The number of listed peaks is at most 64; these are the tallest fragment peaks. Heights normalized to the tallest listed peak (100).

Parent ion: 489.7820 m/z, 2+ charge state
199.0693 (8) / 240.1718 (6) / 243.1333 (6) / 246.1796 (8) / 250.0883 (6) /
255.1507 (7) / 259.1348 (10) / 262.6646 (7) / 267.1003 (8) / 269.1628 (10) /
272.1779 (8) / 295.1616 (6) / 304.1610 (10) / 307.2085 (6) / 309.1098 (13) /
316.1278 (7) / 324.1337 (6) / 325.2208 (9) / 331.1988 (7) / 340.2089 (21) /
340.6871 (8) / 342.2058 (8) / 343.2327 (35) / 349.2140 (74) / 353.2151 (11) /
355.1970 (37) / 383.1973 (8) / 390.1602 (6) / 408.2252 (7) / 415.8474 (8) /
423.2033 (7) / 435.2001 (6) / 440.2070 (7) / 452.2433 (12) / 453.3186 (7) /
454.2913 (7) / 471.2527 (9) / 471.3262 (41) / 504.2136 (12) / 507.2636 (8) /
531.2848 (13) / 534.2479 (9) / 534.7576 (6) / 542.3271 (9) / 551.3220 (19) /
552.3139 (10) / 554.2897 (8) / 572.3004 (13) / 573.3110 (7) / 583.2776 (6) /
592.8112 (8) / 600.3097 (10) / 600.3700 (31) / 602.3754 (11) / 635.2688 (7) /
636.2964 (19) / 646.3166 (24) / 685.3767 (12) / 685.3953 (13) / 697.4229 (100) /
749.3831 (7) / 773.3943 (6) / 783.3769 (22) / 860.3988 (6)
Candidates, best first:
1) [-17.0265]-QAVPEKPVK, probability 0.99
Elemental formula: C45H75N11O13
Precursor error: -5.2 ppm
Bond coverage: 5 of 8
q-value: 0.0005
Source protein: Activated RNA polymerase II transcriptional coactivator p15 (Sub1, P11031)
Protein positions: 30-38
Organism: Mus musculus
Measured neutral mass: 977.549 Da
Stretches of unproven order: Q1-V3, V8-K9
Matched peaks: y6 697.42; y6(2+) 349.21; y4 471.33; int(PEK) 355.20; y3 343.23; y5 600.37; y6-H2O(2+) 340.21; y3-H2O 325.22; y2 246.18; y4-H2O 453.32

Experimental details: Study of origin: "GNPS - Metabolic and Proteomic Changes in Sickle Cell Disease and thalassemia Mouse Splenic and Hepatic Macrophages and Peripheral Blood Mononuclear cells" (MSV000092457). Taxonomy: Mus musculus. Conditions of this sample: material: spleen macrophages; health: beta-thalassemia; genotype: Hbbth3/+ (heterozygous beta1/beta2 globin deletion). Digestion was done with trypsin. Tandem mass spectra were obtained on timsTOF Pro 2.